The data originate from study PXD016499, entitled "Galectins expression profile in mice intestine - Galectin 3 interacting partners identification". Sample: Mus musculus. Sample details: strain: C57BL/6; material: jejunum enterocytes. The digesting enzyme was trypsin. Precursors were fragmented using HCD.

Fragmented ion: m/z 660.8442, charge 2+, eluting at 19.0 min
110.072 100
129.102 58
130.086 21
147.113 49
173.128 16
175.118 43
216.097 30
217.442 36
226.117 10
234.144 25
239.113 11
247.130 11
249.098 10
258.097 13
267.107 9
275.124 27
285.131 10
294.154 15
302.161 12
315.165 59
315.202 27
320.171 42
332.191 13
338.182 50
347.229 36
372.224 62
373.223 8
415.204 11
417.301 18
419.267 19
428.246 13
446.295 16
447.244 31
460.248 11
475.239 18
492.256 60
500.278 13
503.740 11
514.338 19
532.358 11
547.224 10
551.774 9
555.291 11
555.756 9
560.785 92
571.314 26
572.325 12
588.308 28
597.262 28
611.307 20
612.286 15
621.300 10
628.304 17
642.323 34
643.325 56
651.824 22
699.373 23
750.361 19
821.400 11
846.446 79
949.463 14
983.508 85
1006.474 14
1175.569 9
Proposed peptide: VTHHFQAQGPAK
Probability: 99%
Molecular formula: C59H89N19O16 | Theoretical neutral mass: 1319.6735 Da | Precursor mass error: +0.3 ppm | Taxon: Mus musculus | Measured neutral mass: 1319.674 Da | Residues the ladder does not order: P10-A11
Peak labels: 110.072 imm H, 560.785 y10²⁺, 983.508 y9, 846.446 y8, 372.224 y4, 492.256 y9²⁺, 129.102 y1-H2O, 338.182 b3, 147.113 y1, 320.171 b3-H2O, 447.244 a4, 315.202 y3, 275.124 int(HH), 571.314 y6, 699.373 y7, 130.086 y1-NH3, 611.307 y11²⁺, 750.361 b6, 475.239 b4, 173.128 a2, 949.463 b8, 1006.474 b9, 500.278 y5, 239.113 int(TH), 247.130 int(HH-CO), 821.400 b7, 503.740 b9²⁺, 226.117 int(GPA)